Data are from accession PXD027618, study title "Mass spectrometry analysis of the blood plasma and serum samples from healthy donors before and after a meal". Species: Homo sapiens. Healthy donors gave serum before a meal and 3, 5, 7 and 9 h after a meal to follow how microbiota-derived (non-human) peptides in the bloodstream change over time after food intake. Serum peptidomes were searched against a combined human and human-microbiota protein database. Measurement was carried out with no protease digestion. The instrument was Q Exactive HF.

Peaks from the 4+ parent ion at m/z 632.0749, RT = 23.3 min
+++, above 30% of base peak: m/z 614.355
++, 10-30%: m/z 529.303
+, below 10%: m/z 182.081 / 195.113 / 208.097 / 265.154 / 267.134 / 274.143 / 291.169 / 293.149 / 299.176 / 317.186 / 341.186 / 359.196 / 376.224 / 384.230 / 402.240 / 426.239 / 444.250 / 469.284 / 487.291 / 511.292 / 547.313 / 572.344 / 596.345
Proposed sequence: [+42.0106]-SDKPDM[+15.9949]AEIEKFDKSKLKKTE
Assignment confidence: 55%
Next best: something unlisted, 45%
Measured neutral mass: 2524.270 Da
Peak annotations: y3-H2O 359.196, y4-H2O 487.291